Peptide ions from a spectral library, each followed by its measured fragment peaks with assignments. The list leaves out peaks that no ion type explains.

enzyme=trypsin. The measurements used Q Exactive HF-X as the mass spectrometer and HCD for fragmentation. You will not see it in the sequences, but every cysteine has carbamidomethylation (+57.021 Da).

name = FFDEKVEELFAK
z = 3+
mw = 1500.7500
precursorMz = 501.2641
      M/Z    height assignment
  102.057         1 immonium E
  120.083       100 immonium F
  129.104        22    y1-H2O
  130.088         5    y1-NH3
  147.115         9        y1
  200.142         1    y2-H2O
  201.127         1    y2-NH3
  217.083         2 int. DE-CO
  218.153         7        y2
  235.111         2 int. FD-CO
  245.081         1   int. DE
  263.106         3   int. FD
  267.153        22        a2
  295.148         3        b2
  355.166         1 int. DEK-H2O
  365.223         5        y3
  373.175         2  int. DEK
  392.149         2  int. FDE
  410.174         1        b3
  472.246         3 int. DEKV
  473.769         1 y8-NH3(2+)
  478.309         3        y4
  482.286         6    y8(2+)
  537.803         6 y9-H2O(2+)
  546.808         6    y9(2+)
  595.316         1 y10-H2O(2+)
  595.813         1 y10-NH3(2+)
  604.322        14   y10(2+)
  607.355         4        y5
  668.854         1 y11-H2O(2+)
  677.857        14   y11(2+)
  736.397        10        y6
  835.467        12        y7
  963.564         3        y8
$$$$
Confidence: almost certain, 99%